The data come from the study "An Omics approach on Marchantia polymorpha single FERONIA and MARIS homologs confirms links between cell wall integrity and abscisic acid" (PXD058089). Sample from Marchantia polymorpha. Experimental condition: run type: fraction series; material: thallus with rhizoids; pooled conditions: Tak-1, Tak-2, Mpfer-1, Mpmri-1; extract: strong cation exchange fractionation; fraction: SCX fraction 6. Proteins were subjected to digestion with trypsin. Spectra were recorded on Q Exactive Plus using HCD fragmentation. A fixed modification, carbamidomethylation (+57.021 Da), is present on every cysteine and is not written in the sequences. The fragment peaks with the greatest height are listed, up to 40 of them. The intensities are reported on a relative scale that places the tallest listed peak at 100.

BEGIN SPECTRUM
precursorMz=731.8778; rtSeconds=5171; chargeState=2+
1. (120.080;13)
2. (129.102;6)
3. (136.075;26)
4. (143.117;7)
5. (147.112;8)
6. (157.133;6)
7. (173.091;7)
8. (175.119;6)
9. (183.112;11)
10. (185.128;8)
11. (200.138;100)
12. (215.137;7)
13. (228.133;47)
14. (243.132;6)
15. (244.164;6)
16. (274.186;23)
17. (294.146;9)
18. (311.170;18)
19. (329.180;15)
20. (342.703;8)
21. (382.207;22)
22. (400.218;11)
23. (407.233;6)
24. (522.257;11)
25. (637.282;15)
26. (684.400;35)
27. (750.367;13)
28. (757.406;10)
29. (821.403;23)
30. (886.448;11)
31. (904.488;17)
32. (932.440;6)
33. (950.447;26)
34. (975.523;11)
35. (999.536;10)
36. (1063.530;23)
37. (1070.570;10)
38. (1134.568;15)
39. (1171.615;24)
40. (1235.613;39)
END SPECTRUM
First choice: NITALEALDDLM[Oxidation]K - 0.99
Molecular formula: C62H107N15O23S; Error: +1.7 ppm; Intensity explained: 76%; Cleavages seen: 11 of 12
Peak assignments: 200.14 is a2; 228.13 is b2; 1235.61 is y11; 950.45 is y8; 1171.62 is y11-CH4SO; 1063.53 is y9; 821.40 is y7; 382.21 is b4-H2O; 311.17 is b3-H2O; 329.18 is b3; 1134.57 is y10; 637.28 is y5; 750.37 is y6; 886.45 is y8-CH4SO; 522.26 is y4; 400.22 is b4; 999.54 is y9-CH4SO; 757.41 is y7-CH4SO; 1070.57 is y10-CH4SO; 294.15 is y2; 185.13 is internal-AL; 147.11 is y1; 173.09 is internal-TA; 215.14 is internal-IT; 157.13 is internal-AL-CO; 129.10 is y1-H2O; 932.44 is y8-H2O; 243.13 is internal-LE; 407.23 is y3